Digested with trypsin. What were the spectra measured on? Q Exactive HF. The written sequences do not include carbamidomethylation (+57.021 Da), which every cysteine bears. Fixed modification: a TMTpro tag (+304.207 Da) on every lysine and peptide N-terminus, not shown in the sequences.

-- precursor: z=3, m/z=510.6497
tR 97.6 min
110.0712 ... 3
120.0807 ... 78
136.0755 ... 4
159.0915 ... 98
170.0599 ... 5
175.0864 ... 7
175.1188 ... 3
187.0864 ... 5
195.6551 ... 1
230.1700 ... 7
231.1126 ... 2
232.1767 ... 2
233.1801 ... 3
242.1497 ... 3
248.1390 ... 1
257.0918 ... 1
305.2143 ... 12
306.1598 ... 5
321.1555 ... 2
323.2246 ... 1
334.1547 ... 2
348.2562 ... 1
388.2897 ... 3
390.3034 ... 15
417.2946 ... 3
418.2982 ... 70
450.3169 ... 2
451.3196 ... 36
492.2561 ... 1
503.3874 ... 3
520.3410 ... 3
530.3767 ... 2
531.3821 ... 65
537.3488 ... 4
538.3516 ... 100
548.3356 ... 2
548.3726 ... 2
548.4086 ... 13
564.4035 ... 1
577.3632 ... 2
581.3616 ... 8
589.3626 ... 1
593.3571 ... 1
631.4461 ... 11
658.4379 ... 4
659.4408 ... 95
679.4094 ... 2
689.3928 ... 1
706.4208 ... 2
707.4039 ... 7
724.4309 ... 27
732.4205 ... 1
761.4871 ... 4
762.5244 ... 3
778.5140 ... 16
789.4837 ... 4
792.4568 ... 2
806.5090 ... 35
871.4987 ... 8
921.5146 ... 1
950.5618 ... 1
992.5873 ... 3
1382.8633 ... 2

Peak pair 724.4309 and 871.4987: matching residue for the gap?
The two peaks differ by 147.0678; this matches phenylalanine (F), residue mass 147.0684.

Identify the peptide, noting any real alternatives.
ILQFWSK
Match confidence: confident, 99%

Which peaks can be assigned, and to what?
451.3196 y(1), 538.3516 y(2), 724.4309 y(3), 871.4987 y(4), 418.2982 b(1), 531.3821 b(2), 659.4408 b(3), 806.5090 b(4), 992.5873 b(5), 520.3410 y(2)-H2O, 706.4208 y(3)-H2O, 707.4039 y(3)-NH3, 789.4837 b(4)-NH3, 390.3034 a(1), 503.3874 a(2), 631.4461 a(3), 778.5140 a(4), 242.1497 LQ internal, 306.1598 FW-CO internal, 334.1547 FW internal, 120.0807 immonium F, 159.0915 immonium W, 305.2143 tag ion

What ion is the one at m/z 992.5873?
mz=992.5873; ion=b(5); description=the first 5 residues (ILQFW), charge 1+